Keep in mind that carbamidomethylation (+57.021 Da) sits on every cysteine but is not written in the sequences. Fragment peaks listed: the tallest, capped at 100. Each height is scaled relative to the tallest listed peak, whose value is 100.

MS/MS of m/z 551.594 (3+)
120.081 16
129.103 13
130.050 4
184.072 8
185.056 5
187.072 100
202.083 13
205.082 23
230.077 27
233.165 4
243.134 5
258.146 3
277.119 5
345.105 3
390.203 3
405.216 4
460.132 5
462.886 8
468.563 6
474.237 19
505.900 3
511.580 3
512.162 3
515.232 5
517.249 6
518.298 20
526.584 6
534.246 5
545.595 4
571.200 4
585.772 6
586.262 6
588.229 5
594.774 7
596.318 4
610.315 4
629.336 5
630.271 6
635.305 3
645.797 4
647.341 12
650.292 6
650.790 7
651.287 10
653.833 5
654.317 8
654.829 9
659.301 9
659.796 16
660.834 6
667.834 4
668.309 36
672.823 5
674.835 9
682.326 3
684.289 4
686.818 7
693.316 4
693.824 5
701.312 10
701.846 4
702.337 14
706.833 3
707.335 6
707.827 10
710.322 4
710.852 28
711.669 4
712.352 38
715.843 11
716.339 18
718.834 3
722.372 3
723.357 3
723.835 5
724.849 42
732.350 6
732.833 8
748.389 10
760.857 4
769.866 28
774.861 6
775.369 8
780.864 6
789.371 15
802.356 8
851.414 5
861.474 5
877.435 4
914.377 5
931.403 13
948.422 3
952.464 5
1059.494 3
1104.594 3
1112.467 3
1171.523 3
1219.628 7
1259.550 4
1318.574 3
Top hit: NDDDKLTEKEFIEG
Confidence: 0.99
PTMs: none
Elemental formula: C70H109N17O29
Calculated monoisotopic mass: 1651.7577 Da
Cleavages seen: 13 of 13
Protein: Recoverin (RCVRN, P35243)
Location: 162-175
Organism: Homo sapiens
Interpreted peaks: 205.08 -> y2; 722.37 -> y6; 851.41 -> y7; 952.46 -> y8; 712.35 -> y12(2+); 769.87 -> y13(2+); 230.08 -> b2; 345.11 -> b3; 460.13 -> b4; 588.23 -> b5; 701.31 -> b6; 802.36 -> b7; 931.40 -> b8; 1059.49 -> b9; 594.77 -> b10(2+); 668.31 -> b11(2+); 724.85 -> b12(2+); 789.37 -> b13(2+); 187.07 -> y2-H2O; 760.86 -> y13-H2O(2+); 571.20 -> b5-NH3; 684.29 -> b6-NH3; 914.38 -> b8-NH3; 1171.52 -> b10-NH3; 585.77 -> b10-H2O(2+); 586.26 -> b10-NH3(2+); 1318.57 -> b11-NH3; 659.30 -> b11-H2O(2+); 659.80 -> b11-NH3(2+); 715.84 -> b12-H2O(2+); 716.34 -> b12-NH3(2+); 780.86 -> b13-NH3(2+); 202.08 -> a2; 545.60 -> parent-H2O(3+); 243.13 -> internal IE; 258.15 -> internal EK; 277.12 -> internal EF; 390.20 -> internal EFI; 405.22 -> internal KEF; 518.30 -> internal KEFI; 120.08 -> imm. F

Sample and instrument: Species: Homo sapiens. Fragmentation by HCD.